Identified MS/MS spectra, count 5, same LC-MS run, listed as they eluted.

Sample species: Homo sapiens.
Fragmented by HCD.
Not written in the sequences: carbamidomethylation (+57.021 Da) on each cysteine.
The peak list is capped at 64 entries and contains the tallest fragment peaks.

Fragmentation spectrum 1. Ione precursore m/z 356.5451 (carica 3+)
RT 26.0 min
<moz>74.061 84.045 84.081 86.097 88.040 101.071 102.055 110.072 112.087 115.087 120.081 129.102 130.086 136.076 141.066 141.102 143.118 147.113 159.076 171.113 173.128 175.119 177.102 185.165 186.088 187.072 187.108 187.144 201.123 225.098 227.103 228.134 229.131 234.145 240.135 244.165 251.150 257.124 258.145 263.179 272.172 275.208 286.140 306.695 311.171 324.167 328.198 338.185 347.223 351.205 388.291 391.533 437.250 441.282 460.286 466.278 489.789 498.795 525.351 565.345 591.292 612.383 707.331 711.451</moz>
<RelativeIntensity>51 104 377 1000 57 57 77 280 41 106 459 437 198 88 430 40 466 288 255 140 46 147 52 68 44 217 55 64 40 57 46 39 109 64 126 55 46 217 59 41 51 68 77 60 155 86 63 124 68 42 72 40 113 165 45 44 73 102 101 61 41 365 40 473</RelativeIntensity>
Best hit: ADGIVSHLKK - 99%
Precursor neutral mass: 1066.613 Da
Residues whose order the peaks leave open: G3-I4
Fragment assignments: 147.113 y1; 74.061 y1(2+); 275.208 y2; 388.291 y3; 525.351 y4; 263.179 y4(2+); 612.383 y5; 306.695 y5(2+); 711.451 y6; 441.282 y8(2+); 498.795 y9(2+); 187.072 b2; 129.102 y1-H2O; 130.086 y1-NH3; 347.223 y6-H2O(2+); 489.789 y9-H2O(2+); 159.076 a2; 143.118 int. GI-CO; 171.113 int. GI; 187.108 int. VS; 225.098 int. SH; 251.150 int. HL; 286.140 int. DGI; 324.167 int. VSH; 338.185 int. SHL; 437.250 int. IVSH; 466.278 int. SHLK; 84.081 imm(K-NH3); 86.097 imm(L/I); 88.040 imm(D); 110.072 imm(H)

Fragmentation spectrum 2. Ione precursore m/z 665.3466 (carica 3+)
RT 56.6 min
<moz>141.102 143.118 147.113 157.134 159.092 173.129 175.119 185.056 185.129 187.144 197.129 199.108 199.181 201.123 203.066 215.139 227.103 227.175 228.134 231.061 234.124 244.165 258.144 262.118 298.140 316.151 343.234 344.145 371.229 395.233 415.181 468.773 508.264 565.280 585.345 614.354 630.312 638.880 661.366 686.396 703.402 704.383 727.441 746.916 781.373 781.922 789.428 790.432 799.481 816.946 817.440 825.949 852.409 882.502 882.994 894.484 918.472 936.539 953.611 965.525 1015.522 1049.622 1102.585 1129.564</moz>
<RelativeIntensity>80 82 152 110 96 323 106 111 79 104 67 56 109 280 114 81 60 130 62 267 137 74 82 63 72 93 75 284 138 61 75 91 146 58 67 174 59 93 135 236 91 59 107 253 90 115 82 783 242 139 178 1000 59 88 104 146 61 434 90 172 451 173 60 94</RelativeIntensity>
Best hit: DDIASSENLLHLTANRPK - 99%
Precursor neutral mass: 1993.018 Da
Residues whose order the peaks leave open: N8-L9, A14-R16
Fragment assignments: 147.113 y1; 244.165 y2; 585.345 y5; 686.396 y6; 799.481 y7; 936.539 y8; 468.773 y8(2+); 1049.622 y9; 638.880 y11(2+); 703.402 y12(2+); 746.916 y13(2+); 790.432 y14(2+); 825.949 y15(2+); 231.061 b2; 344.145 b3; 415.181 b4; 781.922 y14-NH3(2+); 816.946 y15-H2O(2+); 817.440 y15-NH3(2+); 203.066 a2; 316.151 a3; 157.134 int. IA-CO; 185.129 int. IA; 187.144 int. LT-CO; 197.129 int. LT-H2O; 199.181 int. LL-CO; 215.139 int. LT; 227.175 int. LL; 228.134 int. NL

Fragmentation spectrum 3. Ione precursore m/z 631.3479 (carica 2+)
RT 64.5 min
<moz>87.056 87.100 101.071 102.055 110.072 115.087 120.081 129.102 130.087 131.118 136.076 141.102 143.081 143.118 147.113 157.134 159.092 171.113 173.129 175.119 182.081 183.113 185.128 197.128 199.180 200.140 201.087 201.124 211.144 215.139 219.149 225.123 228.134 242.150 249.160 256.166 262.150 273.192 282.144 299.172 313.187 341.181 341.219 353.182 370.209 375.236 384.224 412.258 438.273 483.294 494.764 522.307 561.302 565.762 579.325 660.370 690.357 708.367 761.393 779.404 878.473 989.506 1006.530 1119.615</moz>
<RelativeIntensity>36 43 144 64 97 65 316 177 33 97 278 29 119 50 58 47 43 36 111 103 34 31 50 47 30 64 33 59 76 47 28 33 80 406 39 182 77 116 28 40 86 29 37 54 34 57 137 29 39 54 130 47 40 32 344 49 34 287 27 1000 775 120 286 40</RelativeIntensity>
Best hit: AALQVAEGFISR - 99%
Precursor neutral mass: 1260.681 Da
Residues whose order the peaks leave open: none
Fragment assignments: 175.119 y1; 262.150 y2; 375.236 y3; 522.307 y4; 579.325 y5; 708.367 y6; 779.404 y7; 878.473 y8; 1006.530 y9; 1119.615 y10; 143.081 b2; 256.166 b3; 384.224 b4; 483.294 b5; 690.357 y6-H2O; 761.393 y7-H2O; 989.506 y9-NH3; 494.764 y9-H2O(2+); 115.087 a2; 143.118 int. VA-CO; 157.134 int. AL-CO; 171.113 int. VA; 173.129 int. IS-CO; 183.113 int. IS-H2O; 185.128 int. AL; 200.140 int. QV-CO; 201.087 int. AE; 201.124 int. IS; 228.134 int. QV; 242.150 int. LQ; 299.172 int. QVA; 313.187 int. ALQ; 341.219 int. LQV; 412.258 int. ALQV; 101.071 imm(Q); 102.055 imm(E); 120.081 imm(F)

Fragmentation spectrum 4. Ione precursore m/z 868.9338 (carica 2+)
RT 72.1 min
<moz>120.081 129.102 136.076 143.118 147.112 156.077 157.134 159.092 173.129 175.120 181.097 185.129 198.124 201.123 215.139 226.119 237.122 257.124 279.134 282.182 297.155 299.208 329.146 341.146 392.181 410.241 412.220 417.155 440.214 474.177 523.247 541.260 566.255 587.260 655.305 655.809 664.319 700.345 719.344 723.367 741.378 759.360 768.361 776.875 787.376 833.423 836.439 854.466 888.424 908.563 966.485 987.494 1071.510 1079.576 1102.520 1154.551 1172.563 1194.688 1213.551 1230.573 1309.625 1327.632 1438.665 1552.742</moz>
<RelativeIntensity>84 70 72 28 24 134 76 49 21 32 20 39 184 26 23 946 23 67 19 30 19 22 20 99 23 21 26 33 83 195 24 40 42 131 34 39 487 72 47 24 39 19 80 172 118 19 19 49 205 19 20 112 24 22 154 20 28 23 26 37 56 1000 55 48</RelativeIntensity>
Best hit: ALPQPQN[Deamidated]VTSLLGCTH - 98%
Precursor neutral mass: 1735.853 Da
Residues whose order the peaks leave open: none
Fragment assignments: 156.077 y1; 257.124 y2; 417.155 y3; 474.177 y4; 587.260 y5; 700.345 y6; 787.376 y7; 888.424 y8; 987.494 y9; 1102.520 y10; 1230.573 y11; 1327.632 y12; 664.319 y12(2+); 1552.742 y14; 776.875 y14(2+); 833.423 y15(2+); 185.129 b2; 282.182 b3; 410.241 b4; 1213.551 y11-NH3; 1309.625 y12-H2O; 655.809 y12-NH3(2+); 1438.665 y13-NH3; 719.344 y13-H2O(2+); 768.361 y14-NH3(2+); 157.134 a2; 173.129 int. VT-CO; 198.124 int. PQ-CO; 201.123 int. VT; 226.119 int. PQ; 341.146 int. PQN[Deamidated]; 440.214 int. PQN[Deamidated]V; 541.260 int. PQN[Deamidated]VT; 566.255 int. PQPQN[Deamidated]

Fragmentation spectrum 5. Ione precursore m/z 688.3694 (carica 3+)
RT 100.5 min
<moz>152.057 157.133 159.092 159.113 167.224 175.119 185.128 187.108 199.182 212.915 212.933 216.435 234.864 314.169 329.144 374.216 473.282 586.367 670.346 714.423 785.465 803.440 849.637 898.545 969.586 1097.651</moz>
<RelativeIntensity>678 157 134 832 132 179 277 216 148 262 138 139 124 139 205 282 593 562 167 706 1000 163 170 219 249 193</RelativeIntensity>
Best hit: SVFSSSQELGAALAQLVAQR selected as M+1 - 90%
Precursor neutral mass: 2062.086 Da (M+1 peak)
Residues whose order the peaks leave open: S1-V2, F3-L9, G10-A11, A18-Q19
Fragment assignments: 175.119 y1; 374.216 y3; 473.282 y4; 586.367 y5; 714.423 y6; 785.465 y7; 898.545 y8; 969.586 y9; 1097.651 y11; 187.108 b2; 159.113 a2; 157.133 int. AL-CO; 185.128 int. AL